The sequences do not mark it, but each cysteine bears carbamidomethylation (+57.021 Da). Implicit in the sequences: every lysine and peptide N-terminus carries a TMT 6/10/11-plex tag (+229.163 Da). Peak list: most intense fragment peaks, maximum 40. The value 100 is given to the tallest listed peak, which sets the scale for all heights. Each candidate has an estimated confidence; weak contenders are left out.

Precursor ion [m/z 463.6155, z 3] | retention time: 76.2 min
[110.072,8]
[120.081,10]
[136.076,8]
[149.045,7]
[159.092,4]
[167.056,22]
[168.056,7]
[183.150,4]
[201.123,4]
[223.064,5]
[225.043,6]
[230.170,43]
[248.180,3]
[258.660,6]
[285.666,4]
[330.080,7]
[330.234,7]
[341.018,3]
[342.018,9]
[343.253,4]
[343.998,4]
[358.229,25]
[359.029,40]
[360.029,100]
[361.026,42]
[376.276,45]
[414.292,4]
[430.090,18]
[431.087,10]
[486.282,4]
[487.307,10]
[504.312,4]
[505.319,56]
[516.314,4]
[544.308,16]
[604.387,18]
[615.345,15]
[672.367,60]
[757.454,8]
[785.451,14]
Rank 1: QWAGLVEK - 0.99
Formula: C59[13C]8H107N13[15N]2O16
Theoretical neutral mass: 1387.8229 Da
Error: +1.3 ppm
Explained intensity: 49%
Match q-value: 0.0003
Organism: Felis catus
Residues the ladder does not order: none
Explained peaks:
[110.072,8] "none"
[120.081,10] "none"
[136.076,8] "none"
[149.045,7] "none"
[159.092,4] "immonium W"
[167.056,22] "none"
[168.056,7] "none"
[183.150,4] "none"
[201.123,4] "none"
[223.064,5] "none"
[225.043,6] "none"
[230.170,43] "cleaved tag"
[248.180,3] "none"
[258.660,6] "none"
[285.666,4] "none"
[330.080,7] "none"
[330.234,7] "a1"
[341.018,3] "none"
[342.018,9] "none"
[343.253,4] "none"
[343.998,4] "none"
[358.229,25] "b1"
[359.029,40] "none"
[360.029,100] "none"
[361.026,42] "none"
[376.276,45] "y1"
[414.292,4] "none"
[430.090,18] "none"
[431.087,10] "none"
[486.282,4] "none"
[487.307,10] "y2-H2O"
[504.312,4] "none"
[505.319,56] "y2"
[516.314,4] "y7²⁺"
[544.308,16] "b2"
[604.387,18] "y3"
[615.345,15] "b3"
[672.367,60] "b4"
[757.454,8] "a5"
[785.451,14] "b5"

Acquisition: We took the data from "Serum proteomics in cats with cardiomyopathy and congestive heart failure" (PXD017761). The biological source of the sample is Felis catus. Recorded for this sample: material: serum. The digesting enzyme was trypsin. Instrument = Q Exactive.